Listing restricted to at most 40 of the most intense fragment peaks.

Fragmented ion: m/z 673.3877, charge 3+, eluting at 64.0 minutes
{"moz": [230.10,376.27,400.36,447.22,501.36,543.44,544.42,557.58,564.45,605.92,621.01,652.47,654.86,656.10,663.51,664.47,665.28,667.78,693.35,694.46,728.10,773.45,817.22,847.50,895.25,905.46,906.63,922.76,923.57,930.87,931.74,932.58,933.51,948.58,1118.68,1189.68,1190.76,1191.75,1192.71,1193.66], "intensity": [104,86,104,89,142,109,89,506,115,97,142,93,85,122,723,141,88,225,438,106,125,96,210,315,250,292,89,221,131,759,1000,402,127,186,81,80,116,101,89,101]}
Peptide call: (+229.16)-GVGQANK(+229.16)PDETSK(+229.16) - very high
Elemental formula: C78[13C]12H151N20[15N]3O28
Mass error: +0.0 ppm
Backbone bonds with an ion: 6 of 12
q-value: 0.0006
From protein: Zinc finger protein 638 (ZNF638, Q14966)
Residues: 1366-1378
Labelled peaks: y(1) = 376.27, b(7)++ = 557.58, y(3) = 564.45, b(8)++ = 605.92, b(9)-NH3++ or b(9)-H2O++ = 654.86, b(9)++ = 663.51, y(4) = 693.35, y(4) isotope = 694.46, b(10)++ = 728.10, y(11)++ = 817.22, y(6) = 905.46, y(6) isotope = 906.63

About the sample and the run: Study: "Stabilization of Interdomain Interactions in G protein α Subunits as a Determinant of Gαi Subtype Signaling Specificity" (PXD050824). The sample is from Homo sapiens. Proximity-labeling proteomics compared the interaction partners of the closely related G protein subunits Gαi1 and Gαi2 to explain why Gαi1 engages targets such as PDZ-RhoGEF more strongly. Labeled proteins were digested on bead, multiplexed with TMT 11-plex and fractionated, so each run mixes all conditions. The digest was prepared with trypsin. Fragment spectra were generated by CID and measured on Orbitrap Fusion. Fragments were measured at unit resolution, so match them within 0.5 m/z.